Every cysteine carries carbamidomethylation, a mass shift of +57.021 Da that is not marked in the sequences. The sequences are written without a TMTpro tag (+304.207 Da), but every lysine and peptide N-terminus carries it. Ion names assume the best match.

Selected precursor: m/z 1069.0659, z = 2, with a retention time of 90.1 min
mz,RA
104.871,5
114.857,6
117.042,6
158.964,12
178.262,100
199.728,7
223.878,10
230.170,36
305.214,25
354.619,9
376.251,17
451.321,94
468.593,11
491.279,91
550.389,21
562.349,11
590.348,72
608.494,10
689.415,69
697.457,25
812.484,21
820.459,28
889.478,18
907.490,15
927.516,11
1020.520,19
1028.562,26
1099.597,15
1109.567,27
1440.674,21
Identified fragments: tag ion (305.214) | b1 (376.251) | y1 (451.321) | b2 (491.279) | y2 (550.389) | a3 (562.349) | b3 (590.348) | b4 (689.415) | y3 (697.457) | y4 (812.484) | b5 (820.459) | b6-H2O (889.478) | b6 (907.490) | y5 (927.516) | b7-H2O (1020.520) | y6 (1028.562) | y7 (1099.597) | b8 (1109.567) | b11 (1440.674)
Shortlist:
- ADVVMSMATDDFVK (99%)
PTMs: only the fixed ones | Elemental formula: C81[13C]14H155N17[15N]4O29S2 | Monoisotopic mass: 2136.1092 Da | Error: +3.8 ppm | Explained intensity: 75% | Cleavages seen: 13 of 13 | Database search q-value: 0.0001 | Source protein: Hydroxysteroid dehydrogenase-like protein 2 (Hsdl2, Q2TPA8) | Species: Mus musculus | Precursor neutral mass: 2136.117 Da | Residues the ladder does not order: none

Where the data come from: The sample was obtained from Mus musculus. Recorded for this sample: material: heart. Digest: trypsin. Measured on Orbitrap Fusion Lumos (HCD).